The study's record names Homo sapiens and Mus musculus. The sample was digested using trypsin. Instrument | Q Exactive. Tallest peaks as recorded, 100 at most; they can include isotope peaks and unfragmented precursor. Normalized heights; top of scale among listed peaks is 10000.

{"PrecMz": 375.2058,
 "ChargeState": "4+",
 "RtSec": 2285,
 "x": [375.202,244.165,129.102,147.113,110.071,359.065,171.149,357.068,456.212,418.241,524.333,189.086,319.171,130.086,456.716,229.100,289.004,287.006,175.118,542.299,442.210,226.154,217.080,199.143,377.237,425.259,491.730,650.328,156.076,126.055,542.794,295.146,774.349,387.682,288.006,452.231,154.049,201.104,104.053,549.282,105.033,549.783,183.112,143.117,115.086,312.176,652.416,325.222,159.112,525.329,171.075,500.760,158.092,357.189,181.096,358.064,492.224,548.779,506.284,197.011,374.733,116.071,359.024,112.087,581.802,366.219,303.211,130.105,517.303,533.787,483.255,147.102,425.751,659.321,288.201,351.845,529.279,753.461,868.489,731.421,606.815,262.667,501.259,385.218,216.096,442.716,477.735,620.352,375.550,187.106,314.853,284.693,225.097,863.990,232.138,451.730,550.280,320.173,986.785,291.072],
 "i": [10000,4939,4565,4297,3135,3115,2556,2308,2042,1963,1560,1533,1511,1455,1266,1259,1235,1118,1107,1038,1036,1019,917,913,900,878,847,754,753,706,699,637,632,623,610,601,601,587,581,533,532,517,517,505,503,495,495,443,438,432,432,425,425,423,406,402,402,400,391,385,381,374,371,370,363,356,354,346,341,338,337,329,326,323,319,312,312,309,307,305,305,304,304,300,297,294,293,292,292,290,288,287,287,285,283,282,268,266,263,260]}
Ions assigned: 110.071 (H immonium), 112.087 (R-NH3 immonium), 156.076 (y1), 171.149 (a2), 199.143 (b2), 262.667 (y4++), 295.146 (y2-NH3), 312.176 (y2), 375.202 (precursor++++), 377.237 (y6++), 425.259 (y3), 425.751 (y7-H2O++), 483.255 (y8-NH3++), 524.333 (y4), 533.787 (y9-NH3++), 542.299 (y9++), 606.815 (y10++), 650.328 (y11++), 652.416 (y5), 753.461 (y6), 868.489 (y7)
Proposed peptide: VVSETNDTKVLRH (very high, 99%)
Modifications: none
Calculated mass: 1496.7947 Da
Bonds covered: 10 of 12
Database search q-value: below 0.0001
Measured neutral mass: 1496.794 Da
Stretches of unproven order: T5-N6
Further peaks fit a co-eluting peptide: RVEHHDHAVVSGR, 4+, precursor 375.45. Ions: 175.118 (y1), 232.138 (y2), 319.171 (y3), 385.218 (b3), 418.241 (y4), 517.303 (y5)